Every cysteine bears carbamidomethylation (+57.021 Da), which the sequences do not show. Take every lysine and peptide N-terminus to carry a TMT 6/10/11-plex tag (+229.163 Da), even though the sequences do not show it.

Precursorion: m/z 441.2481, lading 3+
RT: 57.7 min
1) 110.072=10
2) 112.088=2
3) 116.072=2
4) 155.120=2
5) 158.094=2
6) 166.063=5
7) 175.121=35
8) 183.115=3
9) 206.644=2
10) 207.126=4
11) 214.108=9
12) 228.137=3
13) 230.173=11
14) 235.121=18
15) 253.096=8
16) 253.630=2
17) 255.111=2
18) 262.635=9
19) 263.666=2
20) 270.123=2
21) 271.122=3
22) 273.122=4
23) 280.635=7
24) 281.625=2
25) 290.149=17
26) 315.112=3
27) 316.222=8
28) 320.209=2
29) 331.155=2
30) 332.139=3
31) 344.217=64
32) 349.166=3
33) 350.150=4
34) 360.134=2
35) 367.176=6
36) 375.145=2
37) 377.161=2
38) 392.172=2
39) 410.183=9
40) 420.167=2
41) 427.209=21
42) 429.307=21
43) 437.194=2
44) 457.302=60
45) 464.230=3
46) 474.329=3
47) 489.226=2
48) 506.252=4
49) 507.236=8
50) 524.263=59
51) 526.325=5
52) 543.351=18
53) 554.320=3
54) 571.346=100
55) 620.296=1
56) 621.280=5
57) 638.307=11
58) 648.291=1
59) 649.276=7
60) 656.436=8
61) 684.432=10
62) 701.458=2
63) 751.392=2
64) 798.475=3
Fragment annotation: 175.12 is y1 | 290.15 is y2 | 427.21 is y3 | 214.11 is y3^2 | 524.26 is y4 | 262.64 is y4^2 | 638.31 is y5 | 751.39 is y6 | 344.22 is b1 | 457.30 is b2 | 571.35 is b3 | 684.43 is b4 | 798.48 is b5 | 158.09 is y1-17 | 273.12 is y2-17 | 410.18 is y3-17 | 506.25 is y4-18 | 507.24 is y4-17 | 253.63 is y4-18^2 | 620.30 is y5-18 | 621.28 is y5-17 | 554.32 is b3-17 | 316.22 is a1 | 429.31 is a2 | 543.35 is a3 | 656.44 is a4 | 207.13 is int(PH-28) | 228.14 is int(LN) | 235.12 is int(PH) | 253.10 is int(HD) | 349.17 is int(NPH) | 350.15 is int(PHD) | 110.07 is imm H | 112.09 is imm R-17 | 230.17 is tag ion
What it could be: {"NLNINPHDR": "99%"}
Mods: only the fixed ones; Theoretical neutral mass: 1320.7101 Da; Intensity explained: 87%; Backbone bonds with an ion: 8 of 8; From protein: ABC transporter related (Dhaf_2548, B8FV66); Species: Desulfitobacterium hafniense

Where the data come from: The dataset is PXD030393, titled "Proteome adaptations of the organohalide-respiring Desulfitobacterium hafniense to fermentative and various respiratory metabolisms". Organism: Desulfitobacterium hafniense DCB-2. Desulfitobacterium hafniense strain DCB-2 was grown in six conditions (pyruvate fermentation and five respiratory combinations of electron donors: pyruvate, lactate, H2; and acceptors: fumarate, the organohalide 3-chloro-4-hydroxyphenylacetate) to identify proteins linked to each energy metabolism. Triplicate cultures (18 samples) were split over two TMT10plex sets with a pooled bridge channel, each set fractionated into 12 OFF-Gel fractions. Sample conditions: strain: DCB-2; material: cells; extract: OFF-Gel peptide fraction; fraction: 10. Protein digestion was performed with trypsin. Spectra were recorded on Orbitrap Fusion Lumos using HCD fragmentation.